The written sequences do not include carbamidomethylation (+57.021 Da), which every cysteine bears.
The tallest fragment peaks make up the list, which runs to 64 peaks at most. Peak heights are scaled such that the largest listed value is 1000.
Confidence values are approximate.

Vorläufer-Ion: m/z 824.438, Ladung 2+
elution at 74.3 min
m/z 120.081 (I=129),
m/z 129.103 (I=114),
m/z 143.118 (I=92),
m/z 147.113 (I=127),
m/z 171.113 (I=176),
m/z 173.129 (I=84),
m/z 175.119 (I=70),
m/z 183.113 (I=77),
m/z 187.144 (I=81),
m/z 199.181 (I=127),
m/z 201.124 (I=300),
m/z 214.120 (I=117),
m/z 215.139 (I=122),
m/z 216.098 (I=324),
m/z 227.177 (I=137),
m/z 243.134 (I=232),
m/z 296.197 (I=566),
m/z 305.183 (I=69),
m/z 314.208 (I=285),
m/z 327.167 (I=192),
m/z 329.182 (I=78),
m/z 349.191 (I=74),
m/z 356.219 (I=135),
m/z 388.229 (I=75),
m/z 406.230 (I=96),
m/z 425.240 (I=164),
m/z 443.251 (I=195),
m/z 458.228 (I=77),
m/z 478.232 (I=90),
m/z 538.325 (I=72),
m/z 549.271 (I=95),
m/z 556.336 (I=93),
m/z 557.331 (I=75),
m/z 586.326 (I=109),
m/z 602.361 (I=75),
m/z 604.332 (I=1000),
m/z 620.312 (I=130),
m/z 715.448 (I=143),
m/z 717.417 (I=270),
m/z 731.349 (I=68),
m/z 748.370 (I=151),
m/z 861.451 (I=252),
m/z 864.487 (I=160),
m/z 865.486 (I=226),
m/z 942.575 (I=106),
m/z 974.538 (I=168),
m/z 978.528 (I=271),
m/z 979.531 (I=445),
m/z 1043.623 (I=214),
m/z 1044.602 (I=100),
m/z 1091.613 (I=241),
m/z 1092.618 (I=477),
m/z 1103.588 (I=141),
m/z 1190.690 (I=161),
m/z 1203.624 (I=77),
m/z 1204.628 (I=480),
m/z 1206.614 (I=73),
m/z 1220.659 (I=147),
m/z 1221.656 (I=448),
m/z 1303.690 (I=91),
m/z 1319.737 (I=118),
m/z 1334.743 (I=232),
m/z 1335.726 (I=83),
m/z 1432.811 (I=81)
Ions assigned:
| m/z | ion |
|---|---|
| 129.10 | y1-H2O |
| 143.12 | a2 |
| 147.11 | y1 |
| 171.11 | b2 |
| 327.17 | b4-H2O |
| 349.19 | y3 |
| 356.22 | int. ELI |
| 443.25 | int. VTEL |
| 478.23 | y4 |
| 549.27 | y5 |
| 620.31 | y6 |
| 731.35 | y7-NH3 |
| 748.37 | y7 |
| 861.45 | y8 |
| 974.54 | y9 |
| 1103.59 | y10 |
| 1204.63 | y11 |
| 1303.69 | y12 |
Likeliest peptide: VASSVTELIQAAEAMK (prob. 99%)
Molecular formula: C70H122N18O25S
Calculated monoisotopic mass: 1646.8549 Da
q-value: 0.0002
Protein: Talin-1 isoform X1 (tln1, A0A8M2B1K5)
Protein's organism: Danio rerio
Order taken from the database: V1-A2, A14-M15
Probable co-eluting peptide: SQLEFTNILTLVNR, 2+, precursor 824.46. Ions: y1 175.12, b2 216.10, b3 329.18, y3 388.23, b4 458.23, y5 602.36, y6 715.45, y8 942.58, y9 1043.62, y10 1190.69, y11 1319.74, y12 1432.81

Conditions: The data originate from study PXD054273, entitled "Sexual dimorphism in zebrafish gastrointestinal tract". The biological source of the sample is Danio rerio. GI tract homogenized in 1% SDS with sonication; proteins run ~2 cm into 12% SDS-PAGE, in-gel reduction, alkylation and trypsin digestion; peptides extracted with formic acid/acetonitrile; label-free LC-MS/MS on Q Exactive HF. Sample conditions: material: gastrointestinal tract. The peptides result from digestion with trypsin. Recorded with HCD fragmentation (instrument: Q Exactive HF).